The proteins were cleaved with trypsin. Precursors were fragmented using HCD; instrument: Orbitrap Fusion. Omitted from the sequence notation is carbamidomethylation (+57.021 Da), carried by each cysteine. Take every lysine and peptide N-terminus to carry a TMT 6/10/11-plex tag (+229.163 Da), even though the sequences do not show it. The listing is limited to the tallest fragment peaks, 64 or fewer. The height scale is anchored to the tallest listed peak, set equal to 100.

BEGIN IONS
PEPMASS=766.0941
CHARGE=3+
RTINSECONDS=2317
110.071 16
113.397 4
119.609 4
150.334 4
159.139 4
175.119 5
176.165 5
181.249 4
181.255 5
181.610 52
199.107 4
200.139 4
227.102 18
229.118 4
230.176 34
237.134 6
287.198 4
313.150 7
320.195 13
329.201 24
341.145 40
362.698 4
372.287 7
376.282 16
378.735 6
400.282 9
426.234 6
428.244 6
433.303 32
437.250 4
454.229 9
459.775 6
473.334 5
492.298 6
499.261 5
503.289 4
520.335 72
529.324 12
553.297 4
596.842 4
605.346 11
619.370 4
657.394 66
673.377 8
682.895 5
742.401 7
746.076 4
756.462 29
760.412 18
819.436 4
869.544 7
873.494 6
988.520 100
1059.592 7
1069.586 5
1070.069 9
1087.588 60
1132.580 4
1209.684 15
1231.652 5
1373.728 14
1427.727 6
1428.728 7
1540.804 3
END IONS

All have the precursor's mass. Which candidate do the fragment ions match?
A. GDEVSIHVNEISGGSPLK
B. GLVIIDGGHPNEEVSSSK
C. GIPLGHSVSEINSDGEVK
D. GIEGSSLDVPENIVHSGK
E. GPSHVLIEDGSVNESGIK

D. Matched b and y ions per candidate: 1 for A, 2 for B, 2 for C, 20 for D and 1 for E.

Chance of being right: 99%
Explained peaks: 110.071 is imm H, 199.107 is int. PE-CO, 227.102 is int. PE, 229.118 is int. LD, 237.134 is int. VH, 287.198 is b1, 320.195 is y4-H2O^2, 329.201 is y4^2, 341.145 is int. PEN, 372.287 is a2, 376.282 is y1, 378.735 is y5^2, 400.282 is b2, 433.303 is y2, 492.298 is y7^2, 520.335 is y3, 529.324 is b3, 596.842 is y9-NH3^2, 605.346 is y9^2, 657.394 is y4, 673.377 is b5, 742.401 is b6-H2O, 756.462 is y5, 760.412 is b6, 869.544 is y6, 873.494 is b7, 988.520 is b8, 1059.592 is a9, 1069.586 is b9-H2O, 1087.588 is b9, 1209.684 is y9, 1427.727 is b12, 1428.728 is b12+i, 1540.804 is b13